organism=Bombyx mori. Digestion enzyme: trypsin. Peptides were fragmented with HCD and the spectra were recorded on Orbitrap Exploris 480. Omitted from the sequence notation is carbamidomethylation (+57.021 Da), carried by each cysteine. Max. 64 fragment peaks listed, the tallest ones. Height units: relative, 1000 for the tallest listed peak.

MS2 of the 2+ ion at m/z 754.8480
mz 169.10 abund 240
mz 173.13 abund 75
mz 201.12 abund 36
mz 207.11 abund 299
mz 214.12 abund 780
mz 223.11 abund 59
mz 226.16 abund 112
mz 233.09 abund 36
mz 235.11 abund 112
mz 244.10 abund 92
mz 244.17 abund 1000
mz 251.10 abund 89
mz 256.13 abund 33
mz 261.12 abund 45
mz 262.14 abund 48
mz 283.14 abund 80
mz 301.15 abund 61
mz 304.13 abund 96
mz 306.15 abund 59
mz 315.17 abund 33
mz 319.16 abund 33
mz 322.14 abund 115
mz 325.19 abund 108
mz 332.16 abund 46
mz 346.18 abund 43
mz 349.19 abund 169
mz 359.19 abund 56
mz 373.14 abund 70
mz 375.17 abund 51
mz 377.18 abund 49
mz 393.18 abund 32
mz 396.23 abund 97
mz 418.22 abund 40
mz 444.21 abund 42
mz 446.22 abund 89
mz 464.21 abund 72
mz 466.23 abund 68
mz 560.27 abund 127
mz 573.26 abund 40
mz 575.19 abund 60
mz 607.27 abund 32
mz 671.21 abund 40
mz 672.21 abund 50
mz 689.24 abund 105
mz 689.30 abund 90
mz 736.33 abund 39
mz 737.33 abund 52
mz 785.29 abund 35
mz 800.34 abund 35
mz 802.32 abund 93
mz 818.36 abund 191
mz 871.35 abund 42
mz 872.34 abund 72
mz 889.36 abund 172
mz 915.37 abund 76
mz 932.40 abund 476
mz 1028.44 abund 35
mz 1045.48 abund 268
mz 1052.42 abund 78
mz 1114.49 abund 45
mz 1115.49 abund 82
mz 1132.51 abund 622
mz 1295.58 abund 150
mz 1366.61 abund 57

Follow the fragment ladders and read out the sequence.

Converting the precursor at m/z 754.8480 (2+) to neutral mass gives 1507.681 Da.

The y ions, taken from the C-terminus, build up from water plus a proton (19.018):
y2 244.17: +225.15 = a gap, perhaps K + P
y3 359.19: +115.02 = D
y5 560.27: +201.08 = a gap, perhaps N + S
y7 818.36: +258.09 = maybe E + E
y8 932.40: +114.04 = N
y9 1045.48: +113.08 = L/I
y10 1132.51: +87.03 = S
y11 1295.58: +163.07 = Y
y12 1366.61: +71.03 = A
MH+ exceeds the last y ion by 142.08, corresponding to maybe A + A

The b series is read from the N-terminus and starts from a proton (1.007):
b 214.12: +213.11 = a gap, perhaps G + R, or N + V
b 377.18: +163.06 = Y
b 464.21: +87.03 = S

The steps fix (142.08 Da)AYSLN(258.09 Da)(201.08 Da)D(225.15 Da), where a mass stands for residues that they leave open. L = Leu or Ile.

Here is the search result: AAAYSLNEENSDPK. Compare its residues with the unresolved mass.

- AA: calculated 142.074, observed 142.08
- EE: calculated 258.085, observed 258.09
- NS: calculated 201.075, observed 201.08
- PK: calculated 225.148, observed 225.15
Its calculated mass is 1507.679 Da, and the precursor gives 1507.681.

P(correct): 99%
Peak annotations: 173.13 is SL-CO internal | 201.12 is SL internal | 207.11 is AY-CO internal | 214.12 is b(3) | 223.11 is YS-CO internal | 226.16 is y(2)-H2O | 233.09 is YS-H2O internal | 235.11 is AY internal | 244.17 is y(2) | 251.10 is YS internal | 304.13 is AYS-H2O internal | 306.15 is AAY internal | 315.17 is SLN internal | 322.14 is AYS internal | 349.19 is a(4) | 359.19 is y(3) | 373.14 is NEE internal | 377.18 is b(4) | 393.18 is AAYS internal | 444.21 is SLNE internal | 464.21 is b(5) | 560.27 is y(5) | 800.34 is y(7)-H2O | 818.36 is y(7) | 915.37 is y(8)-NH3 | 932.40 is y(8) | 1045.48 is y(9) | 1114.49 is y(10)-H2O | 1115.49 is y(10)-NH3 | 1132.51 is y(10) | 1295.58 is y(11) | 1366.61 is y(12)